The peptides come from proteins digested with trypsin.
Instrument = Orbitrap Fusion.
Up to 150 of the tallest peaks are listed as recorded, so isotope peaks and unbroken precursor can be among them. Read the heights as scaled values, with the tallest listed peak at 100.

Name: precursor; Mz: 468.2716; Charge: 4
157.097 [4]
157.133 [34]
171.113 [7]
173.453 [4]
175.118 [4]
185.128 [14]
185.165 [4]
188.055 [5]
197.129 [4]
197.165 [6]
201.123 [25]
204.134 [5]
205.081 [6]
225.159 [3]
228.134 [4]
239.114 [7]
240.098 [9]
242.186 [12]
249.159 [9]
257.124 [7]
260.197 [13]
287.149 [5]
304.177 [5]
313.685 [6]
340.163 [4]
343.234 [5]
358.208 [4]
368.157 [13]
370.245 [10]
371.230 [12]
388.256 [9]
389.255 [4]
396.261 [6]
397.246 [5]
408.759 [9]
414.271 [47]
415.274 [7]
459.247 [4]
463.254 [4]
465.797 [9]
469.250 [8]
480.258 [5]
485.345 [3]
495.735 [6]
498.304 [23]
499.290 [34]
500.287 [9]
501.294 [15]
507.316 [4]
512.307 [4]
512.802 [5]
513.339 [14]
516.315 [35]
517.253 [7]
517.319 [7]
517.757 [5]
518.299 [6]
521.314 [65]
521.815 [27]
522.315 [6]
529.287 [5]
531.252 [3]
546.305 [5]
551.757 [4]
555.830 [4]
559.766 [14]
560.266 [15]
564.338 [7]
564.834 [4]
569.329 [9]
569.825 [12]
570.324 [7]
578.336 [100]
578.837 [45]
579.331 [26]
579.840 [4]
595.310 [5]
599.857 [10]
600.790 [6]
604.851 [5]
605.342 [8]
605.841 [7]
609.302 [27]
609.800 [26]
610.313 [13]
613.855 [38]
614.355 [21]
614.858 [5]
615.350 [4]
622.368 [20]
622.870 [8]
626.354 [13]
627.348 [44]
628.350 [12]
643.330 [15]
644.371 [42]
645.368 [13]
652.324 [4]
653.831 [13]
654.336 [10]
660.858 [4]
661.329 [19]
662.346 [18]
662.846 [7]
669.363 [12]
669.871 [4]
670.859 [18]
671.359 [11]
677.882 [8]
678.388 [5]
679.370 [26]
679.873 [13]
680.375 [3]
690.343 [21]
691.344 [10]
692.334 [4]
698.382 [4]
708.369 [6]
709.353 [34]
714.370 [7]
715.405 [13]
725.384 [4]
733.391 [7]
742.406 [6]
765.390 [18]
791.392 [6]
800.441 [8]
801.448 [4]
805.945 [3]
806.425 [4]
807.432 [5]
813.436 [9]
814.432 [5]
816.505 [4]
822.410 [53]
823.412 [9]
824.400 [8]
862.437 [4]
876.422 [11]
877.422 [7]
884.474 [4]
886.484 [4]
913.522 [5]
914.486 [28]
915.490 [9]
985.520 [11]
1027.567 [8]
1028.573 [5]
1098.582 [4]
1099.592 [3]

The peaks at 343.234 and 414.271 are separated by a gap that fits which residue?
The separation is 71.037, consistent with alanine (A) at residue mass 71.037.

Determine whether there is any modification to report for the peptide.
No, nothing to report.

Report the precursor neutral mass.
1869.057 Da = 4 × (m/z − 1.00728).

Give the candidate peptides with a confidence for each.
KLTAVFRPQNAQQQIK
Confidence: near certain

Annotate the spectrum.
171.113: int. AV
225.159: b2-NH3
242.186: b2
257.124: int. QQ
260.197: y2
304.177: int. FR
340.163: int. PQN
343.234: b3
358.208: y6^2
370.245: y3-H2O
371.230: y3-NH3
388.256: y3
396.261: b4-H2O
397.246: b4-NH3
408.759: b7^2
414.271: b4
415.274: b4 isotope
485.345: a5
498.304: y4-H2O
499.290: y4-NH3
512.307: b9-H2O^2
512.802: b9-NH3^2
513.339: b5
516.315: y4
517.319: y4 isotope
521.314: b9^2
521.815: b9^2 isotope
522.315: b9^2 2nd isotope
529.287: int. FRPQ
569.329: b10-H2O^2
569.825: b10-NH3^2
570.324: b10-NH3^2 isotope
578.336: b10^2
578.837: b10^2 isotope
604.851: b11-H2O^2
605.342: b11-NH3^2
605.841: b11-NH3^2 isotope
613.855: b11^2
614.355: b11^2 isotope
614.858: b11^2 2nd isotope
627.348: y5-NH3
628.350: y5-NH3 isotope
644.371: y5
645.368: y5 isotope
670.859: y11-NH3^2
671.359: y11-NH3^2 isotope
677.882: b12^2
678.388: b12^2 isotope
679.370: y11^2
679.873: y11^2 isotope
680.375: y11^2 2nd isotope
698.382: y6-NH3
715.405: y6
805.945: b14^2
816.505: b7

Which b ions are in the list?
b2, b3, b4, b5, b7, b9, b10, b11, b12 and b14.